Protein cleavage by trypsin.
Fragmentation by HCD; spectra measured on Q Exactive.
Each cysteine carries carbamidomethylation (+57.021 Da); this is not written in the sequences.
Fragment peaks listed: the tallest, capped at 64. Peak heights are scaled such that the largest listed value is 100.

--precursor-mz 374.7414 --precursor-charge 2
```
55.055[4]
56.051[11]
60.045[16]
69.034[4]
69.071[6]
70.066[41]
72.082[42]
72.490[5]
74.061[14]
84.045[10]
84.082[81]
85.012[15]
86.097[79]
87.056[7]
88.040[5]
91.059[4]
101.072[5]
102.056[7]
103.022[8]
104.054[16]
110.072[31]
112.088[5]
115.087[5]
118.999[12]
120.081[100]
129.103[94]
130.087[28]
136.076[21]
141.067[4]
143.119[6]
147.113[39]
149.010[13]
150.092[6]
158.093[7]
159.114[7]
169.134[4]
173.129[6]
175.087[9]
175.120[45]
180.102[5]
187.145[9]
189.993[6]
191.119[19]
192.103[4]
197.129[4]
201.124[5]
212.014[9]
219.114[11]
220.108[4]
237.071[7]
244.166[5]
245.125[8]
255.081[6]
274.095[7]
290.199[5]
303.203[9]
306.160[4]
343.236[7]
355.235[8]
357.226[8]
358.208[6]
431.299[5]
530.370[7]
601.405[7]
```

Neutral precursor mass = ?
With 1.00728 as the proton mass, (m/z − 1.00728) × 2 = 747.468 Da.

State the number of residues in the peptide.
7 residues long.

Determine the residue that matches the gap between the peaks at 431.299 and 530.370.
For a gap of 99.071, the match is valine (V), with residue mass 99.068.

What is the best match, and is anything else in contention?
FAVKGVK (98%)

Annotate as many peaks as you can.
{"imm V": 72.082, "imm K-NH3": 84.082, "imm F": 120.081, "y1-H2O": 129.103, "y1-NH3": 130.087, "y1": 147.113, "a2": 191.119, "b2": 219.114, "y3": 303.203, "y4": 431.299, "y5": 530.370, "y6": 601.405}